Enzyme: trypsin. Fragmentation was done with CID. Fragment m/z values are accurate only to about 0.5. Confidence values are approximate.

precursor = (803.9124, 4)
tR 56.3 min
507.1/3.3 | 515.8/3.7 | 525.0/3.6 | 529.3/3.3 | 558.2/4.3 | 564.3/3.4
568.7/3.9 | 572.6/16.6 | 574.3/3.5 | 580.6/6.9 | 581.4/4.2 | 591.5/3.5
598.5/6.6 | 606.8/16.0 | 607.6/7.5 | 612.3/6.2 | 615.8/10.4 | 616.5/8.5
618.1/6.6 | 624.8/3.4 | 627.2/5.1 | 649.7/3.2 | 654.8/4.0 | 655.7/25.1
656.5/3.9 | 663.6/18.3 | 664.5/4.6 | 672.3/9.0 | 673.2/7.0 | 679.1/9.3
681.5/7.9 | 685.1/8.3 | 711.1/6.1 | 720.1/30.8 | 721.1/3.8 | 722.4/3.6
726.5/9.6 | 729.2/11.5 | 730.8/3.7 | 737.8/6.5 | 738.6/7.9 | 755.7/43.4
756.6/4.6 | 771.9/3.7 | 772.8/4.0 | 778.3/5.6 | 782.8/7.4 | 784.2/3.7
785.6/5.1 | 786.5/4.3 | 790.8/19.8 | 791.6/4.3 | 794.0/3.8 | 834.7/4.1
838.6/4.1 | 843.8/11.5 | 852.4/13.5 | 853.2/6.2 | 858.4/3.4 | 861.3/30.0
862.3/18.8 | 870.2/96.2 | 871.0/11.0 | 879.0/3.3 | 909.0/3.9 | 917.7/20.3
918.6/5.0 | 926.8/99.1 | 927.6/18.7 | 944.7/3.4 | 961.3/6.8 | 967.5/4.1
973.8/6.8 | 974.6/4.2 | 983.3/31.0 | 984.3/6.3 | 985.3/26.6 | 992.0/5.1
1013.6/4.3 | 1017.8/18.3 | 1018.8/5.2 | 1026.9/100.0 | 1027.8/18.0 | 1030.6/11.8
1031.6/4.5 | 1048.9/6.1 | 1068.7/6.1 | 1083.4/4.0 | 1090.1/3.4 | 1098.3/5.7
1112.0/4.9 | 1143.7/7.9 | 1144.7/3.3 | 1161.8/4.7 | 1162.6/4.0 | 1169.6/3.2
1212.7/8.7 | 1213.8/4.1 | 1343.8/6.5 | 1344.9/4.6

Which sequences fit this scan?
EMASKNSQDGISLIQTAEGALTETHAILQR - 0.99

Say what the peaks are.
m/z 655.7: y12++ or y18+++
m/z 685.1: y19+++
m/z 720.1: y13++
m/z 755.7: y14++
m/z 838.6: y7+
m/z 852.4: b16++
m/z 870.2: y16++
m/z 917.7: y17-H2O++
m/z 926.8: y17++
m/z 967.5: y8+
m/z 983.3: y18++
m/z 1026.9: y19++
m/z 1068.7: y9+

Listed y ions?
y7, y8, y9, y13, y14, y16, y17, y18 and y19.

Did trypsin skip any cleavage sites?
Uncut after K5; total 1.

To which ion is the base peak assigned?
The peak at m/z 1026.9 belongs to y19++, i.e. the last 19 residues (SLIQTAEGALTETHAILQR), charge 2+.

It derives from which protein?
Flagellin (hag, P02968), residues 60 to 89.